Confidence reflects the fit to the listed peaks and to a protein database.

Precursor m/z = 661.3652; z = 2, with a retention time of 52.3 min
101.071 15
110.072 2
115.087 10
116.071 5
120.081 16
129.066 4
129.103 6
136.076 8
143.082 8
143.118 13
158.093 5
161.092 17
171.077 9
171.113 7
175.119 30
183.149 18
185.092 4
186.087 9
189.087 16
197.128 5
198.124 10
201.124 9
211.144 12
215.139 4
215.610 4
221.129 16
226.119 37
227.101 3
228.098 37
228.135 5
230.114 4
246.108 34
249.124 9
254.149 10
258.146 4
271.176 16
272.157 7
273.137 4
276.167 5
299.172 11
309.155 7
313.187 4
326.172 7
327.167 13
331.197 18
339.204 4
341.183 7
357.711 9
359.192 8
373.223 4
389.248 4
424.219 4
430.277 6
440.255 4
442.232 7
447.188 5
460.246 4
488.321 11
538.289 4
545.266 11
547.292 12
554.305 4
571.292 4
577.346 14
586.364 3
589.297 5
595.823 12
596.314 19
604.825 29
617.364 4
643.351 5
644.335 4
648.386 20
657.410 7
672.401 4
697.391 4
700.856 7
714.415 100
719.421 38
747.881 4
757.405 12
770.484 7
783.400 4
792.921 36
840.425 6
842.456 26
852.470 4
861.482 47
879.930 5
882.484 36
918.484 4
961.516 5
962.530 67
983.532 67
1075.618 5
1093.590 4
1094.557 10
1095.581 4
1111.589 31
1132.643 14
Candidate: LPQTYAAFAALR (prob. 99%)
Modifications: none | Molecular formula: C62H96N16O16 | Theoretical neutral mass: 1320.7190 Da | Intensity explained: 35% | Cleavages seen: 9 of 11 | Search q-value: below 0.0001 | Protein: SnoaL-like domain-containing protein (FRAAL4464, Q0RHC3) | Protein positions: 43-54 | Species: Frankia alni | Measured neutral mass: 1320.716 Da | Order not shown by the fragments: A9-L11
Interpreted peaks: 175.119 [y(1)] | 430.277 [y(4)] | 577.346 [y(5)] | 648.386 [y(6)] | 719.421 [y(7)] | 882.484 [y(8)] | 983.532 [y(9)] | 1111.589 [y(10)] | 604.825 [y(11)^2] | 211.144 [b(2)] | 339.204 [b(3)] | 440.255 [b(4)] | 158.093 [y(1)-17] | 271.176 [y(2)-17] | 1093.590 [y(10)-18] | 1094.557 [y(10)-17] | 547.292 [y(10)-18^2] | 595.823 [y(11)-18^2] | 596.314 [y(11)-17^2] | 183.149 [a(2)] | 309.155 [PQT-18 internal] | 327.167 [PQT internal] | 101.071 [Imm-Q] | 120.081 [Imm-F] | 136.076 [Imm-Y]
Further peaks fit a co-eluting peptide: TSGLTFPEVITR [z=2] - 189.087 [b(2)] | 246.108 [b(3)] | 276.167 [y(2)] | 359.192 [b(4)] | 389.248 [y(3)] | 488.321 [y(4)] | 617.364 [y(5)] | 714.415 [y(6)] | 861.482 [y(7)] | 962.530 [y(8)] | 1075.618 [y(9)] | 1132.643 [y(10)]

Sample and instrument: The sample originates from Frankia alni ACN14a. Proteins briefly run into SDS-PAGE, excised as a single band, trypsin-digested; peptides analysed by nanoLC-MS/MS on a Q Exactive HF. Conditions of this sample: strain: ACN14a. Peptides were generated by digestion with trypsin.